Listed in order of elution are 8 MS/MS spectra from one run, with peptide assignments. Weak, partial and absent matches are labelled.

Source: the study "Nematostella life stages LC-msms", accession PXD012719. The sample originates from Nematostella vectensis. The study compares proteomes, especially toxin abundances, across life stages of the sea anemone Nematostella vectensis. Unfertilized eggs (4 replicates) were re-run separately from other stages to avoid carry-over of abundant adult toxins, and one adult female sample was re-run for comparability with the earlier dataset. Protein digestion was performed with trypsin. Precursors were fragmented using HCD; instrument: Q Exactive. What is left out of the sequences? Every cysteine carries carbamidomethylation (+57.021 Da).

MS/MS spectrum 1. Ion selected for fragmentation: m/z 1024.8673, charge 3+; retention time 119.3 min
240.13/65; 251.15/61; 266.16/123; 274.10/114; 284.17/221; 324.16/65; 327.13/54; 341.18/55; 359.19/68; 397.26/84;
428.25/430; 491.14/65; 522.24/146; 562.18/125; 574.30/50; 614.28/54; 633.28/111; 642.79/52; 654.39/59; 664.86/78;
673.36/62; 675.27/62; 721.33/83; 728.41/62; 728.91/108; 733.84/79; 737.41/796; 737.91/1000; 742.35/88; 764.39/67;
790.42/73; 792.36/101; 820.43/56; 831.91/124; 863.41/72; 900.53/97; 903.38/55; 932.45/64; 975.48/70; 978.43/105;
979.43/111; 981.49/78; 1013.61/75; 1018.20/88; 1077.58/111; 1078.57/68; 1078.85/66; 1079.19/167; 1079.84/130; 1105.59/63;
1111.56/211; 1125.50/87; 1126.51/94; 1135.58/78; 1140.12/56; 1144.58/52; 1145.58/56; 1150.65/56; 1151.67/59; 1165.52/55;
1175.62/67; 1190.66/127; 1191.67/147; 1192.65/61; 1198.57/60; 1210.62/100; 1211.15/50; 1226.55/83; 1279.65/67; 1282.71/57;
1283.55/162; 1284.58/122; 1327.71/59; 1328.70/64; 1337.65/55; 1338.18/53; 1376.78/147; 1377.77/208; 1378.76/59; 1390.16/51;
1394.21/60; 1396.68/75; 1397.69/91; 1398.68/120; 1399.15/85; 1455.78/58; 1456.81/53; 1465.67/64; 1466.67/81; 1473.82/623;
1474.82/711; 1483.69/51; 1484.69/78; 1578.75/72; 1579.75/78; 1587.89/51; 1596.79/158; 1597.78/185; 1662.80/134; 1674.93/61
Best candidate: KMFDQAAADFTGISLPPEHLFVSAVLHK picked at isotope +3 - confident
Bond coverage: 17 of 27
Source protein: Serpin domain-containing protein (NEMVEDRAFT_v1g122048, A7SKW7)
Position in protein: 285-312
Residues the ladder does not order: K1-D4, Q5-A6, G12-I13, P17-E18, F21-V22, S23-V25, H27-K28
Peak assignments:
266.16,y2-H2O
284.17,y2
324.16,int(PPE)
359.19,int(TGIS)
397.26,y3
522.24,b4
574.30,int(PPEHL)
633.28,b5-NH3
654.39,y6
721.33,b6
728.41,y13-H2O++
728.91,y13-NH3++
733.84,b14-NH3++
737.41,y13++
737.91,y13++ 13C
742.35,b14++
792.36,b7
863.41,b8
900.53,y8
978.43,b9
979.43,b9 13C
1013.61,y9
1018.20,precursor-NH3+++
1125.50,b10
1126.51,b10 13C
1150.65,y10
1226.55,b11
1376.78,y12
1396.68,b13
1397.69,b13 13C
1455.78,y13-H2O
1456.81,y13-NH3
1465.67,b14-H2O
1466.67,b14-NH3
1473.82,y13
1474.82,y13 13C
1483.69,b14
1484.69,b14 13C
1578.75,b15-H2O
1579.75,b15-NH3
1596.79,b15
1597.78,b15 13C

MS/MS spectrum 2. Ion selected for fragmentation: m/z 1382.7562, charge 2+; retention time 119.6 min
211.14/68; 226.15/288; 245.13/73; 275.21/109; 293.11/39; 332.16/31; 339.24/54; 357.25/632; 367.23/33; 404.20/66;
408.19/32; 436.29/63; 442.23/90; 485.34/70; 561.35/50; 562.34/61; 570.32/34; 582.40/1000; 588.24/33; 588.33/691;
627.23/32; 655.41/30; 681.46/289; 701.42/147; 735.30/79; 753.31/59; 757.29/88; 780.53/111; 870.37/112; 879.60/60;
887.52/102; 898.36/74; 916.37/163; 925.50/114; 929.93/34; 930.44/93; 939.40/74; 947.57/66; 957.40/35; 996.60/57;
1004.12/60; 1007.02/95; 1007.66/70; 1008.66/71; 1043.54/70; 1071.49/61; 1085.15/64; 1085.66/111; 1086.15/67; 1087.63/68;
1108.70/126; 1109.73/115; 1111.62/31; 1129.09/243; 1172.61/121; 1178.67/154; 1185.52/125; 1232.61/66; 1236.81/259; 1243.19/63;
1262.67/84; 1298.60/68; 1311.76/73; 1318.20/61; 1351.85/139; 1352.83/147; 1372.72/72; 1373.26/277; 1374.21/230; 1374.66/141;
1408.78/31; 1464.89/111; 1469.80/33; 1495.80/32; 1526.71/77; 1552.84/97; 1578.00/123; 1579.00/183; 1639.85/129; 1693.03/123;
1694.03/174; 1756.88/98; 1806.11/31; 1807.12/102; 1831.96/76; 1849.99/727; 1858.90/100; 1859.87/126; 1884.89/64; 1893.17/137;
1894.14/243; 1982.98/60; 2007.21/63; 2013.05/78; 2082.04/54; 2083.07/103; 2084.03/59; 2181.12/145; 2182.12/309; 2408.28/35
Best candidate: MFEGEYLSLDLLDKTGAVVVPKPIK picked at isotope +2 - confident
Bond coverage: 17 of 24
Source protein: protein-ribulosamine 3-kinase (NEMVEDRAFT_v1g166358, A7S4K9)
Position in protein: 60-84
Residues the ladder does not order: M1-E5, G16-A17, P23-K25
Peak assignments:
339.24,y3-H2O
357.25,y3
436.29,int(PKPI)
485.34,y4
582.40,y5
681.46,y6
757.29,b6
780.53,y7
870.37,b7
879.60,y8
939.40,b8-H2O
957.40,b8
1007.66,y10
1008.66,y10 13C
1085.15,y20++
1085.66,y20++ 13C
1108.70,y11
1185.52,b10
1236.81,y12
1298.60,b11
1351.85,y13
1373.26,precursor-NH3++
1464.89,y14
1526.71,b13
1578.00,y15
1579.00,y15 13C
1693.03,y16
1694.03,y16 13C
1806.11,y17
1807.12,y17 13C
1893.17,y18
1982.98,b18
2082.04,b19
2181.12,b20
2182.12,b20 13C

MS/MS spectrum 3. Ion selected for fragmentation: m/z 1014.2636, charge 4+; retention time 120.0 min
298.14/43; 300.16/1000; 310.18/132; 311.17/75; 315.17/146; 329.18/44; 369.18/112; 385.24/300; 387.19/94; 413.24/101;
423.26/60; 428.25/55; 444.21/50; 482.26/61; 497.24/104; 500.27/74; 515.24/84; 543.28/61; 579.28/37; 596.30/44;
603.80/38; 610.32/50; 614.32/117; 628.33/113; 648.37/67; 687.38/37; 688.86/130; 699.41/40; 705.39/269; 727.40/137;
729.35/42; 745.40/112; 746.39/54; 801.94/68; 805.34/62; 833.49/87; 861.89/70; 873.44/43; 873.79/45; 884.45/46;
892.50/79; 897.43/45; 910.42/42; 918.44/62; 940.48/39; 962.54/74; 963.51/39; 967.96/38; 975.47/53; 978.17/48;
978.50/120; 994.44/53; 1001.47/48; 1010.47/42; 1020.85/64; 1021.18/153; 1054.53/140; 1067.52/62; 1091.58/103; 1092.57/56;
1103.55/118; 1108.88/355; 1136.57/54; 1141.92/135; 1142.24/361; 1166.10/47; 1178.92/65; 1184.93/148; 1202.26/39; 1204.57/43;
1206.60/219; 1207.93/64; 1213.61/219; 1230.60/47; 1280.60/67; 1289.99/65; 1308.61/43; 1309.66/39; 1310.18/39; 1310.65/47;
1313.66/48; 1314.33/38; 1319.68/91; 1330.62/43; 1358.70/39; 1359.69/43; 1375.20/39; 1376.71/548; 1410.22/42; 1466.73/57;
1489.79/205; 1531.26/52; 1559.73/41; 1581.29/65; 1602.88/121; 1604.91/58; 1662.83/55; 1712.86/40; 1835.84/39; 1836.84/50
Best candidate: IADISQVYTQNAEMRPLGCGMILIGIDEEKGPQLYK picked at isotope +3 - probable
Bond coverage: 22 of 35
Source protein: Proteasome subunit alpha type (NEMVEDRAFT_v1g238636, A7RIX7)
Position in protein: 118-153
Residues the ladder does not order: I1-D3, N11-E13, M14-R15, P16-I22, P32-Q33, Y35-K36
Peak assignments:
300.16,b3
310.18,y2
311.17,int(ISQ-H2O)
315.17,int(SQV)
329.18,int(ISQ)
369.18,int(EEK-H2O)
385.24,a4
387.19,int(EEK)
413.24,b4
423.26,y3
428.25,int(ISQV)
444.21,int(DISQ)
482.26,b5-H2O
500.27,b5
603.80,y10++
610.32,b6-H2O
628.33,b6
648.37,y5
688.86,y12++
699.41,a7
705.39,y6
727.40,b7
745.40,y13++
801.94,y14++
833.49,y7
873.44,y23+++
962.54,y8
978.17,y26+++
978.50,y26+++ 13C
1020.85,y27+++
1021.18,y27+++ 13C
1054.53,y28+++
1091.58,y9
1108.88,y29+++
1141.92,y30+++
1166.10,y21++
1206.60,y10
1213.61,y32+++
1319.68,y11
1358.70,y12-H2O
1359.69,y12-NH3
1376.71,y12
1466.73,y26++
1489.79,y13
1581.29,y28++
1602.88,y14
1662.83,y29++

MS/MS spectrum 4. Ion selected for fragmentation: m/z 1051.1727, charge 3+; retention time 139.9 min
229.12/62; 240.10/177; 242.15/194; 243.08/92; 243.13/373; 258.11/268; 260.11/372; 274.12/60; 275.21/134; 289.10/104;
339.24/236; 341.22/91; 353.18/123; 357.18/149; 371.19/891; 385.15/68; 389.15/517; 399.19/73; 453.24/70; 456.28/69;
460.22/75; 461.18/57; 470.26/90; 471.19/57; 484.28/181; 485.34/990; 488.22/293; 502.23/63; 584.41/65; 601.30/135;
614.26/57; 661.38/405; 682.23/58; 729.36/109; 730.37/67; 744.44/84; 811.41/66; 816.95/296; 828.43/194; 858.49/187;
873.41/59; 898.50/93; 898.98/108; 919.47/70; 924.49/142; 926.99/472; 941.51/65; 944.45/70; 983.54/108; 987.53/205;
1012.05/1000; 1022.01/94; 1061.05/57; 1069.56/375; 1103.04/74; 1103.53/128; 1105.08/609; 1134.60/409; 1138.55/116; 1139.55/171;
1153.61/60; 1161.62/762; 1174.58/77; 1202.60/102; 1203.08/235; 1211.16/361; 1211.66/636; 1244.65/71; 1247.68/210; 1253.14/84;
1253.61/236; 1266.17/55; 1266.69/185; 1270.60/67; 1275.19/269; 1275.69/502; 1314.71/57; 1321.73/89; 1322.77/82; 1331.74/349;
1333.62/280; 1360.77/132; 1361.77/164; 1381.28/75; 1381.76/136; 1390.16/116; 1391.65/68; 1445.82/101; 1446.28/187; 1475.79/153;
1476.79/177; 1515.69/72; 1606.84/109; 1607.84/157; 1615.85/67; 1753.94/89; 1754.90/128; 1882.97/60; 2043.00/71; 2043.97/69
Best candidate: IEQLCTGAAYCQ(deam)FMDLLFENCVPLKK picked at isotope +2 - likely; alternatively IEQLCTGAAYCQFMDLLFENCVPLKK picked at isotope +3 - unlikely
Source protein: Microtubule-associated protein RP/EB family member 1 (NEMVEDRAFT_v1g196354, A7RFB4)
Position in protein: 35-60
Peak assignments (top candidate):
243.13,b2
275.21,y2
339.24,int(PLK)
353.18,b3-H2O
371.19,b3
456.28,a4
484.28,b4
485.34,y4
584.41,y5
744.44,y6
858.49,y7
873.41,b8
944.45,b9
987.53,y8
1103.53,y17++
1134.60,y9
1203.08,y20++
1247.68,y10
1253.61,y21++
1333.62,y22++
1360.77,y11
1361.77,y11 13C
1390.16,y23++
1475.79,y12
1476.79,y12 13C
1606.84,y13
1607.84,y13 13C

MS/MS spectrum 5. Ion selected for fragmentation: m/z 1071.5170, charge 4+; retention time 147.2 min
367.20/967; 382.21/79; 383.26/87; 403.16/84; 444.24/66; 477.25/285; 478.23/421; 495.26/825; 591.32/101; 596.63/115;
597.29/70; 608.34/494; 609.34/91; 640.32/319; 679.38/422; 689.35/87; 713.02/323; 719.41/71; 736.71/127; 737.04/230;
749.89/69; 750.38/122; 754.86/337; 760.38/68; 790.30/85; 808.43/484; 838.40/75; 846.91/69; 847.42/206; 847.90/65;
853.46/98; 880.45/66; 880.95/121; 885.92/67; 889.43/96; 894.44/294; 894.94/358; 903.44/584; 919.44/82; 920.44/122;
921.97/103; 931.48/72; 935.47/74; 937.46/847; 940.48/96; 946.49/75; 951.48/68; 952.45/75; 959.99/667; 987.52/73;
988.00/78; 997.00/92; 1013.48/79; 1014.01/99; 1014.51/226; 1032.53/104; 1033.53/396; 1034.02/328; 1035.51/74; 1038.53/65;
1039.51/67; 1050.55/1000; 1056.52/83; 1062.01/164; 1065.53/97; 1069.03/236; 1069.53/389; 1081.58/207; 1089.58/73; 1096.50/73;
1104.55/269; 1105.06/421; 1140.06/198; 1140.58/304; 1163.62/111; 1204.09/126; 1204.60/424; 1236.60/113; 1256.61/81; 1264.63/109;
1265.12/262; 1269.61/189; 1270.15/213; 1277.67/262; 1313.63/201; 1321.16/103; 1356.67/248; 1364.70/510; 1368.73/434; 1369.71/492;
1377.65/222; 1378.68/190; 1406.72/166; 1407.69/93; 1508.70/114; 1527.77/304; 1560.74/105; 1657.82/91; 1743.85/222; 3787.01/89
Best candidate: SIDKFKPTDCTTNPSLIFAAAQMSEYSNLLEEAIQYGK picked at isotope +2 - likely; alternatively SIDKFKPTDCTTNPSLIFAAAQ(deam)MSEYSNLLEEAIQYGK picked at isotope +1 - unlikely
Source protein: Transaldolase (NEMVEDRAFT_v1g177058, A7RF51)
Position in protein: 23-60
Peak assignments (top candidate):
367.20,y3
444.24,b4
477.25,y4-H2O
478.23,y4-NH3
495.26,y4
591.32,b5
608.34,y5
640.32,b17+++
679.38,y6
689.35,b18+++
713.02,b19+++
719.41,b6
736.71,b20+++
737.04,b20+++ 13C
754.86,b13++
760.38,b21+++
808.43,y7
846.91,b15++
847.42,b15++ 13C
894.44,b16-H2O++
894.94,b16-NH3++
903.44,b16++
919.44,y8-H2O
920.44,y8-NH3
937.46,y8
951.48,b17-NH3++
959.99,b17++
1014.51,b9-H2O
1032.53,b9
1033.53,b18++
1050.55,y9
1069.03,b19++
1069.53,b19++ 13C
1104.55,b20++
1105.06,b20++ 13C
1140.06,b21++
1163.62,y10
1204.09,b22++
1204.60,b22++ 13C
1269.61,b23++
1277.67,y11
1364.70,y12
1377.65,b25++
1378.68,y25-NH3++
1508.70,b13
1527.77,y13
1743.85,y15

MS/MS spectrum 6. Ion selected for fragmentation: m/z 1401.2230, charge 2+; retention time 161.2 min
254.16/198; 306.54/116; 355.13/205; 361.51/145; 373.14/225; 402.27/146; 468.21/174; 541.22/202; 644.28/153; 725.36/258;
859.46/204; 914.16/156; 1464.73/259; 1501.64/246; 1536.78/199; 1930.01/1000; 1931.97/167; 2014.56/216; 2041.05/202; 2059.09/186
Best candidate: EDQIASVQPLALAYEEALNDVEGVVK picked at isotope +1 - possible
Peak assignments:
355.13,b3-H2O
373.14,b3
402.27,y4
468.21,b4-H2O
725.36,b7-H2O
859.46,y8
1464.73,y13
1930.01,y18
2041.05,y19-NH3

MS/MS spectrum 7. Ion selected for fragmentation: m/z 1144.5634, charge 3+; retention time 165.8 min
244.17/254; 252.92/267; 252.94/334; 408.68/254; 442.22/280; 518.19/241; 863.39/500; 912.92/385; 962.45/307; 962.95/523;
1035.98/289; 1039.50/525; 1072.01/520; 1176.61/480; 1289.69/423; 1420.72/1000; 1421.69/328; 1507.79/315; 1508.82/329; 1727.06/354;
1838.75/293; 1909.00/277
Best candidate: AKDPQESEFHQAVEEVVFAIWDFLKENPK picked at isotope +1 - probable
Bond coverage: 7 of 28
Source protein: Glutamate dehydrogenase (NEMVEDRAFT_v1g169502, A7SE06)
Position in protein: 17-45
Residues the ladder does not order: A1-E15, W21-N27, P28-K29
Peak assignments:
244.17,y2
863.39,b15++
912.92,b16++
962.45,b17++
962.95,b17++ 13C
1035.98,b18++
1176.61,y9
1289.69,y10
1507.79,y12

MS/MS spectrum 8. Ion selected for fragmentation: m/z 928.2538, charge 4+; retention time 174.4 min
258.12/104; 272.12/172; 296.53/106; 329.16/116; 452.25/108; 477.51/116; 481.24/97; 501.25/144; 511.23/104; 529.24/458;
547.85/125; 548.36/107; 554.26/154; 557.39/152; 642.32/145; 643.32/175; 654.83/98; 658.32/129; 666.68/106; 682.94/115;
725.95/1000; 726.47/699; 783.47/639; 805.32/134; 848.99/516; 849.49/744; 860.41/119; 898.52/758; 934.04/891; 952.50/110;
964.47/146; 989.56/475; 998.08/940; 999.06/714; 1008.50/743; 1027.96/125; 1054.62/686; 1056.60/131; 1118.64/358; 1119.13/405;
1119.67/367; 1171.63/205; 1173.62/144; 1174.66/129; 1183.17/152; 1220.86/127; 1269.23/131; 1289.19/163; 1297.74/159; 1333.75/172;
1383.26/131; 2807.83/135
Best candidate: EAAWAISNVTAGTAQQIQAVMDSGLVPLIVDILRR picked at isotope +3 - possible; alternatively EAAWAISN(deam)VTAGTAQQIQAVMDSGLVPLIVDILRR picked at isotope +2 - unlikely
Peak assignments (top candidate):
258.12,int(AW)
272.12,b3
329.16,int(AAW)
511.23,b5-H2O
529.24,b5
547.85,y9++
557.39,y4
642.32,b6
643.32,b6 13C
725.95,y13++
783.47,y14++
848.99,y15++
849.49,y15++ 13C
898.52,y16++
934.04,y17++
989.56,y18-NH3++
998.08,y18++
1054.62,y19++
1118.64,y20++
1383.26,y26++